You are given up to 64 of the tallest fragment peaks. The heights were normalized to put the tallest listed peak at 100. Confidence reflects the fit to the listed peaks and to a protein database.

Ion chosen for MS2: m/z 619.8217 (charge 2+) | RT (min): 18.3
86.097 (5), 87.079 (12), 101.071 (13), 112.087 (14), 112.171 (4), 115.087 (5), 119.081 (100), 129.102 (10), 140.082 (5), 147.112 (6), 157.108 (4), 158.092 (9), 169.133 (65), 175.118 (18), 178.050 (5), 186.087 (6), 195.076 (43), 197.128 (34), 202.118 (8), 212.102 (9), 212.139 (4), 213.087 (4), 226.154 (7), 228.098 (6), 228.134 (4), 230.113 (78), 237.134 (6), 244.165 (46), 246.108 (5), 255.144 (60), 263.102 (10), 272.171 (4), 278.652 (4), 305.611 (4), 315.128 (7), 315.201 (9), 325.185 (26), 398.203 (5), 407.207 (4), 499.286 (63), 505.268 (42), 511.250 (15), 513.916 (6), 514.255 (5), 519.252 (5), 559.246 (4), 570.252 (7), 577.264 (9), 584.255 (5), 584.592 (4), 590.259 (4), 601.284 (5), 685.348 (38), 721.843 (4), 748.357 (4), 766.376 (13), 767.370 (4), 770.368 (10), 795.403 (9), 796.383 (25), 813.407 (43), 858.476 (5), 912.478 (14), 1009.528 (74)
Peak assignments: y(1) +K at 147.112; y(2) +P at 244.165; y(3) +A at 315.201; y(5) +PS at 499.286; y(7) +GE at 685.348; y(8) +Q at 813.407; y(8)++ at 407.207; y(9) +V at 912.478; y(10) +P at 1009.528; y(10)++ at 505.268; b(2) +TQ at 230.113; y(1)-H2O at 129.102; y(2)-H2O at 226.154; y(8)-H2O at 795.403; y(8)-NH3 at 796.383; y(8)-H2O++ at 398.203; b(2)-H2O at 212.102; b(2)-NH3 at 213.087; a(2) at 202.118; int(QG-CO) at 158.092; int(PV-CO) at 169.133; int(QG) at 186.087; int(PV) at 197.128; int(VQ) at 228.134; int(QGE) at 315.128; int(QPV) at 325.185; int(PVQGE) at 511.250; Imm-Q at 101.071
Putative peptide: TQPVQGEPSAPK (prob. 0.99)
Modified residues: none
Formula: C53H87N15O19
Calculated monoisotopic mass: 1237.6303 Da
Precursor mass error: -1.1 ppm

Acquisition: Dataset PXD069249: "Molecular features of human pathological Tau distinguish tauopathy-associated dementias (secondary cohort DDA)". Origin (species): Homo sapiens. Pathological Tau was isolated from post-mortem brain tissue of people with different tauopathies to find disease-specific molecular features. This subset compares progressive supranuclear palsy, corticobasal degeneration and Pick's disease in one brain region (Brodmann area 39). Conditions of this sample: material: brain tissue, Brodmann area 39; extract: sarkosyl-insoluble fraction; clinical group: progressive supranuclear palsy. Protease used: trypsin. Spectra were acquired by HCD fragmentation; the instrument was Q Exactive HF.